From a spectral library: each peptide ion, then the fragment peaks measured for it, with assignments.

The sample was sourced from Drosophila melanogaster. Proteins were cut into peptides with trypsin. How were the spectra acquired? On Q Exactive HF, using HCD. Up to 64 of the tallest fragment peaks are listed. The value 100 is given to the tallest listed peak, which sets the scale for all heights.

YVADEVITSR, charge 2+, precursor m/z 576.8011
83.1247(3)
84.0456(3) [immonium E-H2O]
84.0816(7)
86.0972(24) [immonium L/I]
87.0564(3)
98.9378(3)
101.0713(3)
102.0555(4) [immonium E]
108.7375(3)
110.0721(7)
114.8509(3)
120.0813(5)
128.0714(5)
129.1028(7)
130.0866(4)
136.0759(57) [immonium Y]
142.0261(4)
145.1415(3)
147.1135(10)
164.7118(3)
171.0760(3)
173.1287(4)
175.1198(4) [y1]
218.3399(5)
218.3624(5)
235.1445(84) [a2]
251.2812(3)
260.1989(3)
263.1390(25) [b2]
284.1585(4)
302.0259(3)
303.4813(13)
355.0698(4)
363.1981(7) [y3]
415.1821(5) [internal VADE]
443.1516(3)
476.2845(12) [y4]
497.3762(3)
568.2983(4)
672.3347(6)
696.3973(4)
703.3737(5)
704.3920(16) [y6]
760.4116(6)
768.5848(3)
801.3963(3)
819.4240(22) [y7]
873.4672(3)
890.4613(100) [y8]
989.5313(6) [y9]
How sure: firm

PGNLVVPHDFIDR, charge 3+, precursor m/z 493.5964
110.0717(14) [immonium H]
120.0811(11) [immonium F]
127.0870(8) [a2]
136.0757(3)
155.0820(19) [b2]
166.0611(6)
166.0863(4)
171.1492(3)
172.0724(12) [internal GN]
175.1194(26) [y1]
177.1021(4)
185.1653(4) [internal LV-CO]
200.1399(6) [internal NL-CO]
201.1241(3)
207.1245(4) [internal PH-CO]
213.0330(5)
213.1600(6) [internal LV]
218.2210(6)
228.1341(4) [internal NL]
235.1197(10) [internal PH]
257.1609(3)
269.1249(29) [b3]
285.1561(22) [internal GNL]
290.1462(5) [y2]
291.6708(15)
303.4930(8)
312.1915(3)
327.2029(8) [internal NLV]
339.2029(6)
350.1459(6) [internal PHD]
354.2141(11) [a4]
356.2274(5)
365.1826(4) [b4-NH3]
367.1975(3)
382.2080(18) [b4]
384.2252(13) [internal GNLV]
401.6965(24) [y6^2+]
403.2296(3) [y3]
406.6900(5)
428.2646(3)
436.2562(8)
450.2231(37) [y7^2+]
453.2803(3) [a5]
464.2505(9) [b5-NH3]
481.2773(12) [b5]
485.2830(16)
499.7563(5) [y8^2+]
504.7512(3)
535.3250(3)
550.2994(24) [y4]
563.3202(4) [b6-NH3]
580.3477(6) [b6]
582.3369(28)
597.3240(8) [y10-NH3^2+]
665.3271(39) [y5]
725.3250(7) [internal PHDFID]
763.4006(3)
781.4096(4)
802.3827(19) [y6]
803.3970(4)
882.4254(3)
899.4385(100) [y7]
998.5079(22) [y8]
1097.5760(11) [y9]
How sure: firm

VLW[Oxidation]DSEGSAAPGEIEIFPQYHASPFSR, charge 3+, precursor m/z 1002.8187
213.1604(7) [b2]
284.1244(14) [internal PGE]
303.4640(19)
303.5074(10)
314.1702(10)
318.1098(18) [internal W[Oxidation]D]
397.2110(12) [internal PGEI]
415.2352(6) [b3]
431.1916(7) [internal LW[Oxidation]D]
506.2748(14) [y4]
526.2543(22) [internal PGEIE]
530.2634(7) [b4]
593.3065(13) [y5]
595.2921(11) [y10^2+]
600.3490(30)
617.2878(6) [b5]
639.3328(16) [internal PGEIEI]
664.3448(12) [y6]
668.3245(5)
669.3243(8)
731.2749(6)
763.4139(26)
786.4056(11)
801.4006(17) [y7]
812.4010(5)
820.3127(6)
876.4941(10)
939.9672(5)
964.4667(15) [y8]
979.4786(5) [y17-NH3^2+]
987.9945(58) [y17^2+]
1004.5178(7)
1023.5106(15) [y18^2+]
1024.4998(7)
1032.4491(7)
1034.5538(15)
1039.5575(6)
1059.0131(6)
1102.5547(5) [y20^2+]
1126.5972(15)
1127.5797(5)
1131.0608(9) [y21^2+]
1189.5776(100) [y10]
1239.5857(6)
1241.6200(12)
1296.6061(11) [y24^2+]
1297.1244(6)
1336.6487(49) [y11]
1382.6748(6)
1388.6757(21)
1449.7441(17) [y12]
1450.7283(12)
1507.8062(6)
1517.7386(9)
1577.7997(6)
1578.7911(25) [y13]
1579.7679(13)
1588.7393(9)
1691.8888(10)
1692.8386(5)
1693.8756(5)
1877.9053(5) [y16]
1974.9821(24) [y17]
1975.9604(18)
How sure: good

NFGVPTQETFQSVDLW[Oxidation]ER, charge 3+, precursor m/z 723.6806
159.1135(5)
171.1128(6) [internal PT-CO]
175.0868(10)
175.1194(14) [y1]
199.1085(5) [internal PT]
217.0974(6)
221.1292(9) [internal TF-CO]
234.1240(46) [a2]
245.0928(7) [b2-NH3]
249.1236(9) [internal TF]
258.1086(6) [internal QE]
262.1187(66) [b2]
272.1629(4)
276.1338(7) [internal FQ]
302.1136(7) [b3-NH3]
303.4928(12)
304.1636(11) [y2]
309.1557(12) [internal PTQ-H2O]
319.1404(77) [b3]
327.1666(13) [internal PTQ]
359.1573(8) [internal TQE]
390.2150(12) [a4]
418.2087(22) [b4]
428.2173(4)
456.2095(23) [internal PTQE]
466.2309(4)
489.2085(5) [y3-NH3]
506.2355(19) [y3]
515.7501(9) [y8-H2O^2+]
539.2457(21)
549.8177(5)
557.2557(18) [internal PTQET]
619.3208(50) [y4]
676.3331(4)
686.3160(8)
704.3268(7) [y11-H2O^2+]
717.3361(4)
721.3577(5)
734.3476(76) [y5]
814.3788(4)
832.3846(9)
833.4143(38) [y6]
867.4048(7) [y14-H2O^2+]
873.4068(6) [b8]
876.4193(8) [y14^2+]
901.4127(5)
902.4173(7)
919.4084(4)
920.4482(100) [y7]
920.6570(4)
953.5125(5)
956.4382(6) [b9-H2O]
1030.4982(10) [y8-H2O]
1031.4841(28) [y8-NH3]
1048.5110(49) [y8]
1061.5466(8)
1097.6251(5)
1098.6315(12)
1160.5352(4)
1195.5768(30) [y9]
1296.6245(25) [y10]
1407.6504(5) [y11-H2O]
1425.6688(16) [y11]
1553.7108(6) [y12]
How sure: good